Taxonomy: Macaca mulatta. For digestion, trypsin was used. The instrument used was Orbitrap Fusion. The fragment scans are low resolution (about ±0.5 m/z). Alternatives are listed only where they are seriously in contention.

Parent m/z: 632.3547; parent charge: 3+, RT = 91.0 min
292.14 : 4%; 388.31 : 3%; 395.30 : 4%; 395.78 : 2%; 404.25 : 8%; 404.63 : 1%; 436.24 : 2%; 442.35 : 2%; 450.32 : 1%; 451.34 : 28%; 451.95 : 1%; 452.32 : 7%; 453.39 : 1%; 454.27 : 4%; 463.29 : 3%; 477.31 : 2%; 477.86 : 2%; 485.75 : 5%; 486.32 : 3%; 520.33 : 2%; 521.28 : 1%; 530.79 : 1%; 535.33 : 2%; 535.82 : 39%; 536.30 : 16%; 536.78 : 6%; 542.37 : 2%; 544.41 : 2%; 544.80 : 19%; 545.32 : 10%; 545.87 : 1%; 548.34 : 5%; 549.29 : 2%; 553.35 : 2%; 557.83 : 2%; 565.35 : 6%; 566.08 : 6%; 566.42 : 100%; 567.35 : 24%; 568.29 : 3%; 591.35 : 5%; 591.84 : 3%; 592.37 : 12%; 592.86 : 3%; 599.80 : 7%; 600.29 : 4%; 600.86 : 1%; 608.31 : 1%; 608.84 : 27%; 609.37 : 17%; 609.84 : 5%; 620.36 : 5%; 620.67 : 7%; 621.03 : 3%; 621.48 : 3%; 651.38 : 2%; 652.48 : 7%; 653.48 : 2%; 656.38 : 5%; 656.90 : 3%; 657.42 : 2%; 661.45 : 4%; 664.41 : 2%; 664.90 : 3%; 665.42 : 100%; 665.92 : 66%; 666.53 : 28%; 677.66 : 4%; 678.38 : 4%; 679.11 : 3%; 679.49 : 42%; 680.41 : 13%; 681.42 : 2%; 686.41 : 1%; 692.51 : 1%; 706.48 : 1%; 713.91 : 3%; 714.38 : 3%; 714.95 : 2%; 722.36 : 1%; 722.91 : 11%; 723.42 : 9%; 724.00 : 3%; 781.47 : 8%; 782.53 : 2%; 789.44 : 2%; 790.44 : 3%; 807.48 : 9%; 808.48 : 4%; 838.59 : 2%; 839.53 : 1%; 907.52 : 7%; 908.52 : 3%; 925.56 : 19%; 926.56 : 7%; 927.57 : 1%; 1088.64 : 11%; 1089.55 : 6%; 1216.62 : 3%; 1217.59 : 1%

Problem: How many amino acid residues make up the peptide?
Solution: Number of residues: 11.

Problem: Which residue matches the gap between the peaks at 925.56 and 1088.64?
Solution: The difference is 163.08, which corresponds to tyrosine (Y), residue mass 163.06.

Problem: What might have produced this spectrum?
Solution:
  [+304.2071]-FSIEGSYQLDK[+304.2071], very strong, 99%

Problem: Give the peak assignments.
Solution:
  451.34 y1
  566.42 y2
  679.49 y3
  807.48 y4
  404.25 y4^2+
  679.11 y9^2+
  652.48 b3
  781.47 b4
  838.59 b5
  925.56 b6
  463.29 b6^2+
  1088.64 b7
  544.80 b7^2+
  1216.62 b8
  608.84 b8^2+
  665.42 b9^2+
  661.45 y3-18
  907.52 b6-18
  535.82 b7-18^2+
  567.35 y2 iso1
  653.48 b3 iso1
  680.41 y3 iso1
  782.53 b4 iso1
  808.48 y4 iso1
  839.53 b5 iso1
  908.52 b6-18 iso1
  926.56 b6 iso1
  1089.55 b7 iso1
  1217.59 b8 iso1

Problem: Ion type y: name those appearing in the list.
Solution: y1, y2, y3, y4 and y9.

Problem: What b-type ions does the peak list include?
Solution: b3, b4, b5, b6, b7, b8 and b9.

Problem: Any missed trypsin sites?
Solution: No, none.

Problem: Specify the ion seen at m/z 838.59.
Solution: It is b5 at m/z 838.59: the first 5 residues (FSIEG), charge 1+.